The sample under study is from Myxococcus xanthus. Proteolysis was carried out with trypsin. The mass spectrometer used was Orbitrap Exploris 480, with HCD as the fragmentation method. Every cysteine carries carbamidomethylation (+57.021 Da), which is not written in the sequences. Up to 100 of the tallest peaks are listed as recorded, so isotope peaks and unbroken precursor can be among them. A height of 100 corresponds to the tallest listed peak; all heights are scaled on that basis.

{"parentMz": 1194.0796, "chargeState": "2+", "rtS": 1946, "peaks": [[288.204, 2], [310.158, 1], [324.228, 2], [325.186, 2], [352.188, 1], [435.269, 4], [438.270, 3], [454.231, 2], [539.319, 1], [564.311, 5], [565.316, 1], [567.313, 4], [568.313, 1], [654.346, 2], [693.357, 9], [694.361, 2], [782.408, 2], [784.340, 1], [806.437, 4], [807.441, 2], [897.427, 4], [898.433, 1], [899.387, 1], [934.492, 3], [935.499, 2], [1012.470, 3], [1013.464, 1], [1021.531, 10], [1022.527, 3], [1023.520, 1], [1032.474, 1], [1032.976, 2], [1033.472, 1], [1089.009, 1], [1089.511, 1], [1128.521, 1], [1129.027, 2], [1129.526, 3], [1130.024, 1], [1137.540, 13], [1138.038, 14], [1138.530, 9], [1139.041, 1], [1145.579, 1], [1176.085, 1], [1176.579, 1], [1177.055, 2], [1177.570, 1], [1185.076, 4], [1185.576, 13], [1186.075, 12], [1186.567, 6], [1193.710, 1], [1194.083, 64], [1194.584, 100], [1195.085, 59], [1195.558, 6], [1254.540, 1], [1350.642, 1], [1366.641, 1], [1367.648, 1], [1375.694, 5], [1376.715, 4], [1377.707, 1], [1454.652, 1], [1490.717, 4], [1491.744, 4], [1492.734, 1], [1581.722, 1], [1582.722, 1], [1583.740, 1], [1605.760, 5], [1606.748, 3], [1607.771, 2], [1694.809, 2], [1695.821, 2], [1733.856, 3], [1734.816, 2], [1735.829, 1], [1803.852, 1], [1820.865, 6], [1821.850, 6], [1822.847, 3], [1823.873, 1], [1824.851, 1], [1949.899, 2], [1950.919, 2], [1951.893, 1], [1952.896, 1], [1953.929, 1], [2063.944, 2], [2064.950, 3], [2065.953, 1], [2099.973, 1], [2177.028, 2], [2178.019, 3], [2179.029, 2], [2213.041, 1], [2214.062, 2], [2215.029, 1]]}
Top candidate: IPLNESQDDK[+226.0776]SQIEEFIR (confidence 85%); else something else (confidence 15%)
Molecular formula: C103H163N27O36S
Monoisotopic mass: 2386.1475 Da
Error: -1.2 ppm
Matched intensity: 88%
Bonds covered: 17 of 17
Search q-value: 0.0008
Neutral mass: 2386.145 Da
Stretches of unproven order: none
Fragment annotation:
288.204 y(2)
324.228 b(3)
325.186 internal PLN
435.269 y(3)
438.270 b(4)
454.231 internal PLNE
539.319 a(5)
564.311 y(4)
565.316 y(4) M+1
567.313 b(5)
568.313 b(5) M+1
654.346 b(6)
693.357 y(5)
694.361 y(5) M+1
782.408 b(7)
806.437 y(6)
807.441 y(6) M+1
897.427 b(8)
898.433 b(8) M+1
934.492 y(7)
935.499 y(7) M+1
1012.470 b(9)
1013.464 b(9) M+1
1021.531 y(8)
1022.527 y(8) M+1
1032.474 y(15)(2+)
1032.976 y(15)(2+) M+1
1033.472 y(15)(2+) M+2
1089.009 y(16)(2+)
1089.511 y(16)(2+) M+1
1128.521 y(17)-H2O(2+)
1129.027 y(17)-NH3(2+)
1129.526 y(17)-NH3(2+) M+1
1130.024 y(17)-NH3(2+) M+2
1137.540 y(17)(2+)
1138.038 y(17)(2+) M+1
1138.530 y(17)(2+) M+2
1139.041 y(17)(2+) M+3
1185.076 parent-H2O(2+)
1185.576 parent-NH3(2+)
1186.075 parent-NH3(2+) M+1
1186.567 parent-NH3(2+) M+2
1194.083 parent(2+)
1194.584 parent(2+) M+1
1195.085 parent(2+) M+2
1366.641 b(10)
1367.648 b(10) M+1
1375.694 y(9)
1490.717 y(10)
1581.722 b(12)
1582.722 b(12) M+1
1605.760 y(11)
1694.809 b(13)
1695.821 b(13) M+1
1803.852 y(13)-NH3
1820.865 y(13)
1823.873 b(14)
1949.899 y(14)
2063.944 y(15)
2064.950 y(15) M+1
2065.953 y(15) M+2
2099.973 b(16)
2177.028 y(16)
2178.019 y(16) M+1
2179.029 y(16) M+2
2213.041 b(17)
2214.062 b(17) M+1